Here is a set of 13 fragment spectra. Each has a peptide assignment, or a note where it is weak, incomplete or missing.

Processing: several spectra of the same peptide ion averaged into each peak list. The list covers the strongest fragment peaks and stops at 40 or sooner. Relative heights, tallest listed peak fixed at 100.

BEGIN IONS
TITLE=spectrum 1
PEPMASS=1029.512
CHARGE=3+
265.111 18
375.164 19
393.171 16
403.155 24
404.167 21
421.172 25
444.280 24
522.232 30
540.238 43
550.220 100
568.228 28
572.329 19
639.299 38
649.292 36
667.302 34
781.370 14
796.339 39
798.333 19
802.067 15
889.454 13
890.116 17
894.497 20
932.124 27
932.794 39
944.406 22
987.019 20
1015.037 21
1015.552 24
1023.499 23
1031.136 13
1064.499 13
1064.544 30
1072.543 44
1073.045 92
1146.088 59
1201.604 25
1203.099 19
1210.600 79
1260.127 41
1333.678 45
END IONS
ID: EYGAFVEFN(deam)GGQQGLLHISELSHQPVTK
Estimated confidence: uncertain, 60%
Next best: EYGAFVEFNGGQQ(deam)GLLHISELSHQPVTK (outside chance, 15%); EYGAFVEFNGGQ(deam)QGLLHISELSHQPVTK (outside chance, 10%)
Annotation (best match): 550.220 -> b5-H2O | 1073.045 -> y20²⁺ iso1 | 1210.600 -> y22²⁺ | 1146.088 -> y21²⁺ | 1333.678 -> y24²⁺ | 1072.543 -> y20²⁺ | 540.238 -> a5 | 1260.127 -> y23²⁺ | 796.339 -> b7 | 639.299 -> a6 | 649.292 -> b6-H2O | 667.302 -> b6 | 568.228 -> b5 | 932.124 -> y26³⁺ | 421.172 -> b4 | 1201.604 -> y22-H2O²⁺ | 1015.552 -> y19²⁺ iso1 | 403.155 -> b4-H2O | 444.280 -> y4 | 1023.499 -> parent-H2O³⁺ | 1015.037 -> y19²⁺ | 572.329 -> y5 | 265.111 -> a2 | 393.171 -> a4

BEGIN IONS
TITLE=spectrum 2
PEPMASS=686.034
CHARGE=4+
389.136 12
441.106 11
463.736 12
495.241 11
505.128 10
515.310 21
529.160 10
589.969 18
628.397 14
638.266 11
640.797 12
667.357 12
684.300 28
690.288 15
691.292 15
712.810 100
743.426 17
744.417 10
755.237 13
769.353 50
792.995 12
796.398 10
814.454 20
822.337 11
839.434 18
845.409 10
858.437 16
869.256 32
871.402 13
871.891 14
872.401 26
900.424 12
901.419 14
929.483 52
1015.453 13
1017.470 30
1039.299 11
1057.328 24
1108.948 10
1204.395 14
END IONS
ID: GGYSC(cam)N(deam)NDMGFLGSAGHDPLFYSHH
Estimated confidence: uncertain, 50%
Next best: GGYSC(cam)NN(deam)DMGFLGSAGHDPLFYSHH (uncertain, 45%)
Annotation (best match): 712.810 -> y13²⁺ | 769.353 -> y14²⁺ | 869.256 -> b8 | 684.300 -> y12²⁺ | 872.401 -> y16²⁺ iso2 | 1057.328 -> b10 | 690.288 -> y5 | 1204.395 -> b11 | 871.891 -> y16²⁺ iso1 | 901.419 -> y7 iso1 | 871.402 -> y16²⁺ | 1015.453 -> y8 | 792.995 -> y21³⁺ | 900.424 -> y7 | 640.797 -> y11²⁺ | 1039.299 -> b10-H2O | 1108.948 -> y20²⁺ | 505.128 -> int C(cam)N(deam)ND

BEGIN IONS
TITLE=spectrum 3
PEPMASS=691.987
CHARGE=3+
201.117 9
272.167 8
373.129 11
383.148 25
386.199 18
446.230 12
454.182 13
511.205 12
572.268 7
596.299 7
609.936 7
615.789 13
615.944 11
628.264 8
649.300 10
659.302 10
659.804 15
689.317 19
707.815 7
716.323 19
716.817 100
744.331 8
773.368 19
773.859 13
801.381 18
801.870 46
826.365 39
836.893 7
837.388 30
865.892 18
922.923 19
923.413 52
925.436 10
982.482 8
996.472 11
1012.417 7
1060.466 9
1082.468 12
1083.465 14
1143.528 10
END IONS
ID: EVN(deam)GAGIN(deam)SSFAVHQDVDGR
Estimated confidence: secure, 99%
Next best: none in contention
Annotation: 716.817 -> y13²⁺ | 923.413 -> y18²⁺ | 801.870 -> y15²⁺ | 826.365 -> y7 | 837.388 -> y16²⁺ | 383.148 -> b4-H2O | 773.368 -> y14²⁺ | 689.317 -> y6 | 865.892 -> y17²⁺ | 659.804 -> y12²⁺ iso1 | 454.182 -> b5-H2O | 615.789 -> y11²⁺ | 773.859 -> y14²⁺ iso1 | 511.205 -> b6-H2O | 446.230 -> y4 | 996.472 -> y9 | 615.944 -> y18³⁺ | 659.302 -> y12²⁺ | 1143.528 -> y10 | 925.436 -> y8 | 201.117 -> a2 | 572.268 -> y10²⁺ | 707.815 -> y13-H2O²⁺

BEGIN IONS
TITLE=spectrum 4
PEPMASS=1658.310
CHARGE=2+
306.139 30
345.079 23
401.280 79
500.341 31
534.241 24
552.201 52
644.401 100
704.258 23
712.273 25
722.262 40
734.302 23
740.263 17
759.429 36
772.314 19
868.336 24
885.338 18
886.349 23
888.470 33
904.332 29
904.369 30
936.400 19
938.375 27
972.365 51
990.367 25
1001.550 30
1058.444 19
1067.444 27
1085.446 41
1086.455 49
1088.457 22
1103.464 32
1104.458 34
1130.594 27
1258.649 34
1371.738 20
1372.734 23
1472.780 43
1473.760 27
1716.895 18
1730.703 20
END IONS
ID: FSAMDSTYSLPDNVAMLTLQELEDGSVLLR
Estimated confidence: secure, 99%
Next best: none in contention
Annotation: 644.401 -> y6 | 401.280 -> y3 | 552.201 -> b5 | 972.365 -> b9-H2O | 1086.455 -> b10-H2O iso1 | 1472.780 -> y13 | 1085.446 -> b10-H2O | 722.262 -> b7-H2O | 759.429 -> y7 | 1258.649 -> y11 | 1104.458 -> b10 iso1 | 888.470 -> y8 | 1103.464 -> b10 | 500.341 -> y4 | 1001.550 -> y9 | 306.139 -> b3 | 1473.760 -> y13 iso1 | 1130.594 -> y10 | 990.367 -> b9 | 1372.734 -> y12 iso1 | 1730.703 -> b16 | 1371.738 -> y12 | 885.338 -> b8-H2O | 1716.895 -> y15 | 740.263 -> b7

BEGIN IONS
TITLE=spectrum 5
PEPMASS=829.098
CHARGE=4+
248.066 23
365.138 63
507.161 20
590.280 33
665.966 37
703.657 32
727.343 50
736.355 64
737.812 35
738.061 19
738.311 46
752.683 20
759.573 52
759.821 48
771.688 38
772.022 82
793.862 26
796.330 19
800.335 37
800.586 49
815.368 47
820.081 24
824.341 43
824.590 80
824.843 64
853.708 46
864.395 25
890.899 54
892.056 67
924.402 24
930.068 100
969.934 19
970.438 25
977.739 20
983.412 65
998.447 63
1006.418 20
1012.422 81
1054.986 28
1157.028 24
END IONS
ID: GGYSC(cam)N(deam)N(deam)DMGFLGSAGHDPLFYSHHSNVDR
Estimated confidence: secure, 99%
Next best: none in contention
Annotation: 772.022 -> y21³⁺ iso1 | 824.590 -> parent-H2O⁴⁺ | 892.056 -> y24³⁺ | 824.843 -> parent-NH3⁴⁺ | 736.355 -> y12²⁺ | 365.138 -> b4 | 998.447 -> y18²⁺ | 890.899 -> y15²⁺ | 727.343 -> y6 | 800.586 -> y28⁴⁺ | 759.821 -> y27⁴⁺ | 815.368 -> y22³⁺ | 853.708 -> y23³⁺ | 771.688 -> y21³⁺ | 665.966 -> y18³⁺ | 590.280 -> y5 | 703.657 -> y19³⁺ | 1054.986 -> y19²⁺ | 793.862 -> y13²⁺ | 970.438 -> y17²⁺ iso1 | 864.395 -> y7 | 1157.028 -> y21²⁺ | 248.066 -> int SC(cam) | 507.161 -> b5-H2O | 752.683 -> y20³⁺ | 969.934 -> y17²⁺

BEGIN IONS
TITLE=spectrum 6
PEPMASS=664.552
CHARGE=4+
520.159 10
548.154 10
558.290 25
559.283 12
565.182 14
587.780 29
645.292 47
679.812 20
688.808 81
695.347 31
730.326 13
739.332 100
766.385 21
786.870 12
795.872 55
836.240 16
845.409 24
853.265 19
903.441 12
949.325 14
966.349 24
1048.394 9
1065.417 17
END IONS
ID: GDDNYC(cam)AGIVLTSN(deam)GVDHAHGGAPTR
Estimated confidence: secure, 99%
Next best: none in contention
Annotation: 739.332 -> y15²⁺ | 688.808 -> y14²⁺ | 795.872 -> y16²⁺ | 645.292 -> y13²⁺ | 695.347 -> y7 | 587.780 -> y12²⁺ | 558.290 -> y6 | 845.409 -> y17²⁺ | 966.349 -> b9 | 766.385 -> y8 | 853.265 -> b8 | 1065.417 -> b10 | 836.240 -> b8-NH3 | 565.182 -> b5 | 949.325 -> b9-NH3 | 730.326 -> y15-H2O²⁺ | 903.441 -> y9 | 786.870 -> y16-H2O²⁺ | 548.154 -> b5-NH3 | 1048.394 -> b10-NH3

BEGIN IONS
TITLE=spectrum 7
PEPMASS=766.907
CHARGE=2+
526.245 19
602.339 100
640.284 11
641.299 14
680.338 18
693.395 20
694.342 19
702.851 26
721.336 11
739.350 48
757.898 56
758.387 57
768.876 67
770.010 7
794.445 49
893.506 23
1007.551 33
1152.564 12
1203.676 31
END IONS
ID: EAEPVNVTKPSPHK
Estimated confidence: probable, 90%
Next best: none in contention
Annotation: 602.339 -> y11²⁺ | 758.387 -> parent-NH3²⁺ | 757.898 -> parent-H2O²⁺ | 794.445 -> y7 | 739.350 -> b7 | 1007.551 -> y9 | 1203.676 -> y11 | 893.506 -> y8 | 693.395 -> y6 | 526.245 -> b5 | 1152.564 -> b11 | 721.336 -> b7-H2O | 640.284 -> b6

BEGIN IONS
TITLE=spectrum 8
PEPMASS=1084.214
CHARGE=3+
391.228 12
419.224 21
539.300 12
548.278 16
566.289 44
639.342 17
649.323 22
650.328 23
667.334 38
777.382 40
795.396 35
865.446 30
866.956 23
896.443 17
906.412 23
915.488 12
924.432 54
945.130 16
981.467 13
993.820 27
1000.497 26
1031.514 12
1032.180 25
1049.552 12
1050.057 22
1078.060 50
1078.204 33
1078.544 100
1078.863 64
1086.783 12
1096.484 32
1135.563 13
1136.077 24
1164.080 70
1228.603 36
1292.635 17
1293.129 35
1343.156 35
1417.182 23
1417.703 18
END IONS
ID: GTIFFTQEGDGPTAVTGSVSGLKPGLHGFHVH
Estimated confidence: probable, 90%
Next best: none in contention
Annotation: 1078.544 -> parent-H2O³⁺ iso1 | 1164.080 -> y24²⁺ | 1078.863 -> parent-H2O³⁺ iso2 | 924.432 -> b8 | 1078.060 -> y22²⁺ | 566.289 -> b5 | 777.382 -> b7-H2O | 667.334 -> b6 | 1228.603 -> y25²⁺ | 795.396 -> b7 | 1293.129 -> y26²⁺ iso1 | 1343.156 -> y27²⁺ | 1078.204 -> parent-H2O³⁺ | 1096.484 -> b10 | 865.446 -> y17²⁺ | 993.820 -> y29³⁺ | 1000.497 -> y9 | 1136.077 -> y23²⁺ iso1 | 906.412 -> b8-H2O | 649.323 -> b6-H2O | 1050.057 -> y21²⁺ iso1 | 419.224 -> b4 | 896.443 -> a8 | 639.342 -> a6 | 1292.635 -> y26²⁺ | 548.278 -> b5-H2O | 1135.563 -> y23²⁺ | 981.467 -> b9 | 1031.514 -> y30³⁺ | 391.228 -> a4 | 1049.552 -> y21²⁺

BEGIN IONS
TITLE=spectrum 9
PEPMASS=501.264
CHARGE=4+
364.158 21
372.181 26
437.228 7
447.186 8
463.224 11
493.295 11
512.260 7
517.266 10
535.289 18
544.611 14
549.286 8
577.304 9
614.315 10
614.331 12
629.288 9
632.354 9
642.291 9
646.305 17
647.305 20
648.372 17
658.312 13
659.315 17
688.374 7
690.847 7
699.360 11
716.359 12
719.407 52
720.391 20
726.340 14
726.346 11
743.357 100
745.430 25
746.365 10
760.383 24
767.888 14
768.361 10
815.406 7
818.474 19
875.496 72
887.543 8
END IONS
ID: EAGIPHEVLNAKPENVER
Estimated confidence: probable, 90%
Next best: none in contention
Annotation: 743.357 -> y6 | 372.181 -> y6²⁺ | 364.158 -> int PHE | 646.305 -> y5 | 767.888 -> y13²⁺ | 544.611 -> y14³⁺ | 463.224 -> int PHEV | 699.360 -> y12²⁺ | 517.266 -> y4 | 512.260 -> y13³⁺ | 690.847 -> y12-NH3²⁺

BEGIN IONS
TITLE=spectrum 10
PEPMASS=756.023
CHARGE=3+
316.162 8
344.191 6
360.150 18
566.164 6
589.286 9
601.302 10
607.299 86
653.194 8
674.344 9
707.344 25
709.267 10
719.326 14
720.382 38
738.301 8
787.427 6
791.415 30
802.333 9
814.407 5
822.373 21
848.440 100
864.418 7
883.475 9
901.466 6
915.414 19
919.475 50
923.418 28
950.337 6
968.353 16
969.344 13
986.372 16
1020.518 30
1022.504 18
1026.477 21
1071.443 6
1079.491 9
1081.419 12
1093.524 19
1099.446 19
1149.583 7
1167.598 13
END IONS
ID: FSVYDDGDSLFTAGALPFDTK
Estimated confidence: probable, 90%
Next best: none in contention
Annotation: 848.440 -> y8 | 607.299 -> y5 | 919.475 -> y9 | 720.382 -> y6 | 1020.518 -> y10 | 791.415 -> y7 | 1099.446 -> b10 | 360.150 -> int PFD | 968.353 -> b9-H2O | 986.372 -> b9 | 1167.598 -> y11 | 969.344 -> b9-H2O iso1 | 1081.419 -> b10-H2O | 709.267 -> b6-H2O | 589.286 -> y5-H2O | 316.162 -> b3-H2O | 1149.583 -> y11-H2O | 901.466 -> y9-H2O | 1071.443 -> a10

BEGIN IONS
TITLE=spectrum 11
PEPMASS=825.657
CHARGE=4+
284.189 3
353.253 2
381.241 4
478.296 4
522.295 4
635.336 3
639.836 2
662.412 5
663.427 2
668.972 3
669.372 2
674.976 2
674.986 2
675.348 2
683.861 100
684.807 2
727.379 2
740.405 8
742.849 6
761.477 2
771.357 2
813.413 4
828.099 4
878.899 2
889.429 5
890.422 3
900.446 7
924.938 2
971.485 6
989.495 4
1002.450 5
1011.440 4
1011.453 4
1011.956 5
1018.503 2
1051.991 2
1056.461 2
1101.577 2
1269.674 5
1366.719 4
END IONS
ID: FTN(deam)AC(cam)QHPVWVGALHGASSPPLASSGFYLAR
Estimated confidence: uncertain, 40%
Next best: FTNAC(cam)Q(deam)HPVWVGALHGASSPPLASSGFYLAR (outside chance, 15%)
Annotation (best match): 900.446 -> y8 | 971.485 -> y9 | 1011.956 -> b19²⁺ iso1 | 1002.450 -> b19-H2O²⁺ | 813.413 -> y7 | 522.295 -> y4 | 1011.453 -> b19²⁺ | 669.372 -> y5 | 639.836 -> y12²⁺

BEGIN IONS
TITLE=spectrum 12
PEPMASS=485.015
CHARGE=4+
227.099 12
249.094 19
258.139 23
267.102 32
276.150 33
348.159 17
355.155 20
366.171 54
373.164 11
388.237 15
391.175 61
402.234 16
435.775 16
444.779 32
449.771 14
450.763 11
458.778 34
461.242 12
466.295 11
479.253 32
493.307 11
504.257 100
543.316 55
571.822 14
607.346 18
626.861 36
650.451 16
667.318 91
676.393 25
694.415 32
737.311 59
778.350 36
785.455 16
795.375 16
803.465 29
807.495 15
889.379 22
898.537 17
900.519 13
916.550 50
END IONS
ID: EHVIKPVIPEQYLDEK
Estimated confidence: secure, 99%
Next best: none in contention
Annotation: 504.257 -> y4 | 667.318 -> y5 | 391.175 -> y3 | 366.171 -> b3 | 916.550 -> b8 | 778.350 -> y6-NH3 | 458.778 -> b8²⁺ | 276.150 -> y2 | 479.253 -> b4 | 267.102 -> b2 | 803.465 -> b7 | 258.139 -> y2-H2O | 355.155 -> int PEQ | 249.094 -> b2-H2O | 607.346 -> b5 | 348.159 -> b3-H2O | 898.537 -> b8-H2O | 795.375 -> y6 | 402.234 -> b7²⁺ | 785.455 -> b7-H2O | 571.822 -> b10²⁺ | 449.771 -> b8-H2O²⁺ | 461.242 -> b4-H2O | 227.099 -> int PE | 373.164 -> y3-H2O

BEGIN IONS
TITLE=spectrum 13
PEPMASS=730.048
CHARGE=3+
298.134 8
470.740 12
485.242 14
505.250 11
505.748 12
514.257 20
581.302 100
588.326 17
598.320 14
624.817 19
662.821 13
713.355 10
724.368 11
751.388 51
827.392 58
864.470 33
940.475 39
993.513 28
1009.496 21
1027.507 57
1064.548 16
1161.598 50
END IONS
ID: FTHVLN(deam)NLSPAELYEQAIK
Estimated confidence: favoured, 80%
Next best: FTHVLNN(deam)LSPAELYEQAIK (outside chance, 20%)
Annotation (best match): 581.302 -> y10²⁺ | 827.392 -> b7 | 1027.507 -> b9 | 751.388 -> y6 | 1161.598 -> y10 | 940.475 -> b8 | 864.470 -> y7 | 993.513 -> y8 | 1009.496 -> b9-H2O | 514.257 -> b9²⁺ | 624.817 -> y11²⁺ | 588.326 -> y5 | 1064.548 -> y9 | 485.242 -> b4 | 598.320 -> b5 | 662.821 -> b12²⁺ | 505.748 -> b9-NH3²⁺ | 470.740 -> b8²⁺ | 724.368 -> parent-NH3³⁺ | 505.250 -> b9-H2O²⁺ | 713.355 -> b6 | 298.134 -> int PAE

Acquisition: Sample origin: Zea mays. Precursor fragmentation: CID.